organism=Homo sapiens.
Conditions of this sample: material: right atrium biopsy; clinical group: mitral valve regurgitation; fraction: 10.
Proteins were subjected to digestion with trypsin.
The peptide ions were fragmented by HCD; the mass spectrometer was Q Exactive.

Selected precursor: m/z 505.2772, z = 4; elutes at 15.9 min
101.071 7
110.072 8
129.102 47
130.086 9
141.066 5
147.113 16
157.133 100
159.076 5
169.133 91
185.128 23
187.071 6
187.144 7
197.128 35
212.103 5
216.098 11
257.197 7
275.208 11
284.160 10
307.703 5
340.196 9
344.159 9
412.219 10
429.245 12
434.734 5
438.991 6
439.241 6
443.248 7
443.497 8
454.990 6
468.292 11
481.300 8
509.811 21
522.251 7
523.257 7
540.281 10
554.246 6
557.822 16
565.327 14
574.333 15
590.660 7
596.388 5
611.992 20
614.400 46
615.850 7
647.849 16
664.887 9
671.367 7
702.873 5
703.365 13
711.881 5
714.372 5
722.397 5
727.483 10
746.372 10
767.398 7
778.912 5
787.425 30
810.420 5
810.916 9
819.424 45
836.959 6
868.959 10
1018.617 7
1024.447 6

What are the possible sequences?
{"AIPVSQQM(ox)EGPHLPNKKK": "99%"}

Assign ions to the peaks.
- 101.071: imm(Q)
- 110.072: imm(H)
- 129.102: y1-H2O
- 130.086: y1-NH3
- 147.113: y1
- 157.133: a2
- 159.076: internal EG-CO
- 169.133: internal PV-CO
- 185.128: b2
- 187.071: internal EG
- 197.128: internal PV
- 212.103: internal PN
- 216.098: internal SQ
- 257.197: y2-H2O
- 275.208: y2
- 284.160: internal PVS
- 307.703: y5^2+
- 340.196: internal PNK
- 344.159: internal SQQ
- 412.219: internal PVSQ
- 468.292: internal PNKK
- 481.300: y8^2+
- 509.811: y9^2+
- 540.281: internal PVSQQ
- 565.327: y10-H2O^2+
- 574.333: y10^2+
- 611.992: y16^3+
- 614.400: y5
- 615.850: y11-CH4SO^2+
- 647.849: y11^2+
- 702.873: y12-H2O^2+
- 703.365: y12-NH3^2+
- 711.881: y12^2+
- 727.483: y6
- 767.398: y13-NH3^2+
- 787.425: y14-CH4SO^2+
- 810.420: y14-H2O^2+
- 810.916: y14-NH3^2+
- 819.424: y14^2+
- 836.959: y15-CH4SO^2+
- 868.959: y15^2+
- 1018.617: y9

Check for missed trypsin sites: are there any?
2 altogether: after K16 and K17.

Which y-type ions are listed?
y1, y2, y5, y6, y8, y9, y10, y11, y12, y14, y15 and y16.